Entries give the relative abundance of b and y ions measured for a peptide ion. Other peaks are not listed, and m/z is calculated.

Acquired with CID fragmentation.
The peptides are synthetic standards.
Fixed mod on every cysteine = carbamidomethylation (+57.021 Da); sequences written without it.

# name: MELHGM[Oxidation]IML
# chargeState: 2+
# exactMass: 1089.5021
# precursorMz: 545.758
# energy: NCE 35
256.120 = 2 [b4++]; 261.090 = 20 [b2]; 263.142 = 118 [y2]
358.149 = 19 [b6++]; 359.175 = 28 [y6++]; 374.174 = 8 [b3]
376.226 = 68 [y3]; 414.691 = 243 [b7++]; 480.211 = 1000 [b8++]
480.238 = 1000 [y8++]; 511.233 = 52 [b4]; 523.262 = 649 [y4]
568.255 = 9 [b5]; 580.283 = 16 [y5]; 715.290 = 93 [b6]
717.342 = 14 [y6]; 828.374 = 388 [b7]; 830.426 = 47 [y7]
959.415 = 203 [b8]; 959.469 = 203 [y8]
//

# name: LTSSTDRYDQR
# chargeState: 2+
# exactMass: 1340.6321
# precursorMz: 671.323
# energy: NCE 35
215.139 = 3 [b2]; 302.171 = 4 [b3]; 303.178 = 512 [y2]
369.188 = 40 [y5++]; 389.203 = 1 [b4]; 418.204 = 6 [y3]
426.702 = 1 [y6++]; 477.225 = 2 [y7++]; 490.251 = 2 [b5]
520.741 = 4 [y8++]; 564.257 = 14 [y9++]; 581.268 = 13 [y4]
584.267 = 2 [b10++]; 605.278 = 16 [b6]; 614.781 = 10 [y10++]
737.369 = 44 [y5]; 761.379 = 8 [b7]; 852.396 = 2 [y6]
924.442 = 3 [b8]; 953.444 = 2 [y7]; 1039.469 = 1000 [b9]
1040.476 = 265 [y8]; 1127.508 = 1 [y9]; 1167.528 = 18 [b10]
1228.555 = 1 [y10]
//

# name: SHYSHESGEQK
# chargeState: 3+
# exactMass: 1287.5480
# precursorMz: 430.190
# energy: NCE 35
147.113 = 81 [y1]; 225.098 = 259 [b2]; 231.121 = 91 [y4++]
274.637 = 98 [y5++]; 275.171 = 142 [y2]; 306.630 = 64 [b5++]
339.159 = 29 [y6++]; 371.151 = 362 [b6++]; 388.162 = 135 [b3]
407.688 = 508 [y7++]; 443.178 = 71 [b8++]; 451.204 = 41 [y8++]
461.235 = 15 [y4]; 475.194 = 23 [b4]; 507.699 = 670 [b9++]
532.736 = 1000 [y9++]; 548.267 = 159 [y5]; 571.729 = 300 [b10++]
612.253 = 73 [b5]; 677.310 = 130 [y6]; 741.295 = 34 [b6]
885.349 = 42 [b8]
//

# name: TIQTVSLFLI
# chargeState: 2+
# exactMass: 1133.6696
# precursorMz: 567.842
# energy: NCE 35
215.139 = 14 [b2]; 245.186 = 50 [y2]; 343.198 = 25 [b3]
392.254 = 60 [y3]; 444.245 = 36 [b4]; 505.338 = 182 [y4]
543.314 = 588 [b5]; 592.370 = 1000 [y5]; 630.346 = 78 [b6]
743.430 = 9 [b7]; 890.498 = 27 [b8]; 920.545 = 22 [y8]
1003.582 = 100 [b9]
//